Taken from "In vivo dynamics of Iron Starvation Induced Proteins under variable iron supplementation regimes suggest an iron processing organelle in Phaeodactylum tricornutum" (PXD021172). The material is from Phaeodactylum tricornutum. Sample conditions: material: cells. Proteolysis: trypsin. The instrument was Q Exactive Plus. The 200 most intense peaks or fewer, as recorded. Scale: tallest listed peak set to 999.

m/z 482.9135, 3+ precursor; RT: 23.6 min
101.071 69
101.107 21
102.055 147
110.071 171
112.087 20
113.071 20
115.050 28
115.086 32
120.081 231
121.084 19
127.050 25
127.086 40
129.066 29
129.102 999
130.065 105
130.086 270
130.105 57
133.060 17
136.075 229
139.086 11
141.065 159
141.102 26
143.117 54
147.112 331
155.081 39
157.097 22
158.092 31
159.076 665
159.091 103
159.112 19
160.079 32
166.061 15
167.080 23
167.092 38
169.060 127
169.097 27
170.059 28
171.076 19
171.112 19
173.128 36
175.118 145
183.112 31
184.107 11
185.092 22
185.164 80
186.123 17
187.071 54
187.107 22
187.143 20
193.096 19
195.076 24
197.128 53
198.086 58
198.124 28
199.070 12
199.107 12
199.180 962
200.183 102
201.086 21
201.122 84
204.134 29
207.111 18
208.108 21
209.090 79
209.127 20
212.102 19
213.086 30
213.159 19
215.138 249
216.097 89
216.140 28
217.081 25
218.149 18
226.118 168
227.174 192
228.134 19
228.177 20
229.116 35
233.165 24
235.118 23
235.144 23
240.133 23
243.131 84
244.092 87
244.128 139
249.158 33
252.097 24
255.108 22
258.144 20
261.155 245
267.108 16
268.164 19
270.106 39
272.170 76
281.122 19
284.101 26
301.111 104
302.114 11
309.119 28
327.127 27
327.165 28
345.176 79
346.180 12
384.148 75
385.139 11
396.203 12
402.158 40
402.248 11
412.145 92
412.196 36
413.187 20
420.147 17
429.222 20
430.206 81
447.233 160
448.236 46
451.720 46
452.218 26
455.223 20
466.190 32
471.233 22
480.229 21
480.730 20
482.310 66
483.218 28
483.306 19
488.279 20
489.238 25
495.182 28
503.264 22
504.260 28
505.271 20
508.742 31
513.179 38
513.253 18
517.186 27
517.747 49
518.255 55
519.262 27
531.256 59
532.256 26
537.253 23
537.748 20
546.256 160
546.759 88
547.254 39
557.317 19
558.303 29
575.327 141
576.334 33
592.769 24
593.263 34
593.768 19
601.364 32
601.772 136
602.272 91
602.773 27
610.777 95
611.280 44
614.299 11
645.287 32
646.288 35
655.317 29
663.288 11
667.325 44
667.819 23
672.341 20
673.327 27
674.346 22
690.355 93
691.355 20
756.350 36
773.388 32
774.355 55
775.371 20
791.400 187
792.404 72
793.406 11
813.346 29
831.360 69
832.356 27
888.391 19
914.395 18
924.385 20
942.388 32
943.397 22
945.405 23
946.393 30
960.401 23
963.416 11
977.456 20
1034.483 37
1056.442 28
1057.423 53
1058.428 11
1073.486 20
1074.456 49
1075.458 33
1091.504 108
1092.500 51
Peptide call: LLEGGE[Carbamidomethyl]TDKWNK
Confidence: 90%
Modified residues: carbamidomethylation on E6
Elemental formula: C63H99N17O22
Error: +2.5 ppm
Intensity explained: 49%
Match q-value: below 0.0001
Protein match: Adenosylhomocysteinase (PHATRDRAFT_18319, B7FT14)
Observed mass: 1445.719 Da
Stretches of unproven order: none
Identified fragments:
101.107,immonium K
102.055,immonium E
129.102,y1-H2O
130.086,y1-NH3
130.105,y1-H2O isotope
147.112,y1
159.091,immonium W
199.180,a2
200.183,a2 isotope
227.174,b2
228.177,b2 isotope
244.092,int(EGG)
244.128,y2-NH3
261.155,y2
301.111,int(GGE[Carbamidomethyl])
302.114,int(GGE[Carbamidomethyl]) isotope
327.165,int(TDK-H2O)
345.176,int(TDK)
346.180,int(TDK) isotope
396.203,y6++
402.158,int(GGE[Carbamidomethyl]T)
429.222,y3-H2O
430.206,y3-NH3
447.233,y3
448.236,y3 isotope
480.229,y7-H2O++
480.730,y7-H2O++ isotope
489.238,y7++
508.742,y8-H2O++
517.747,y8++
531.256,int(TDKW)
532.256,int(TDKW) isotope
537.253,y9-H2O++
546.256,y9++
546.759,y9++ isotope
557.317,y4-H2O
558.303,y4-NH3
575.327,y4
576.334,y4 isotope
601.772,y10-H2O++
602.272,y10-H2O++ isotope
602.773,y10-H2O++ 2nd isotope
610.777,y10++
611.280,y10++ isotope
667.325,y11++
672.341,y5-H2O
673.327,y5-NH3
690.355,y5
691.355,y5 isotope
773.388,y6-H2O
791.400,y6
792.404,y6 isotope
793.406,y6 2nd isotope
977.456,y7
1034.483,y8
1073.486,y9-H2O
1091.504,y9
1092.500,y9 isotope